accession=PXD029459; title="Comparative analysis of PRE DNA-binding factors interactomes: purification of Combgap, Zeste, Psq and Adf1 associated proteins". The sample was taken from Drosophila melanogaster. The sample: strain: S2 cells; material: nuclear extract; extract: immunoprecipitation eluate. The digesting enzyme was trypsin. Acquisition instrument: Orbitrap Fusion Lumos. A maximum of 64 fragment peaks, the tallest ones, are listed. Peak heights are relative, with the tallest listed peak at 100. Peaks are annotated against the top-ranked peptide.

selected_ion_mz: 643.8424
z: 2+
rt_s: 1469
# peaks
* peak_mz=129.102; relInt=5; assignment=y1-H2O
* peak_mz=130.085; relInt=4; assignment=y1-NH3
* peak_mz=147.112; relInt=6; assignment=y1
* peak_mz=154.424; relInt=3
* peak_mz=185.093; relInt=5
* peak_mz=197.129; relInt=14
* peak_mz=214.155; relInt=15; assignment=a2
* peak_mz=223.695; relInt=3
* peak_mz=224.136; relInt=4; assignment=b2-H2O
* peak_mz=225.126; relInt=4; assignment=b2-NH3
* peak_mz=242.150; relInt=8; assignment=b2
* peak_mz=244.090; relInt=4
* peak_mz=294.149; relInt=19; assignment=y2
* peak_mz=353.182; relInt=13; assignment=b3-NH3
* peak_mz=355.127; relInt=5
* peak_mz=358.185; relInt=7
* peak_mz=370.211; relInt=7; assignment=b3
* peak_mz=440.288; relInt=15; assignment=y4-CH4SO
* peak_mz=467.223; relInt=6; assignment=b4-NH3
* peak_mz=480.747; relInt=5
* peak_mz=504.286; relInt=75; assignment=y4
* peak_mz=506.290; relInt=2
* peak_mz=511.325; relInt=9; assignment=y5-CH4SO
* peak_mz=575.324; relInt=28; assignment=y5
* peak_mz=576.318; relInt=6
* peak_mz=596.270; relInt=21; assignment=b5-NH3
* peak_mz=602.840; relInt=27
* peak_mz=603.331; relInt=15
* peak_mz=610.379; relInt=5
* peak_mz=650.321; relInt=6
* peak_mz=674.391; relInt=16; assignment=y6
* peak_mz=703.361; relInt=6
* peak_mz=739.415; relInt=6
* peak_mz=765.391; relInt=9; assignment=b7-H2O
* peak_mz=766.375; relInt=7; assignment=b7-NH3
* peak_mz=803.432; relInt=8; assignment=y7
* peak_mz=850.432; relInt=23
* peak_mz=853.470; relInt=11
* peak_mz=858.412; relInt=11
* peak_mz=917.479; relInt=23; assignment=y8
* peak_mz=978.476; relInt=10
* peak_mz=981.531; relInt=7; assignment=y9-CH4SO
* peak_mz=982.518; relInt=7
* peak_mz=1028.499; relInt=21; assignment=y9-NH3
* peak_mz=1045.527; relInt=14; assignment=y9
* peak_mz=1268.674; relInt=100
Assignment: QLQNEVAPIM[Oxidation]K
Confidence: 0.99
Lower-ranked matches: nothing close
PTMs: oxidation on M10; Formula: C55H95N15O18S; Error: +0.2 ppm; Taxon: Drosophila melanogaster; Precursor neutral mass: 1285.670 Da; Order not shown by the fragments: Q1-L2, P8-I9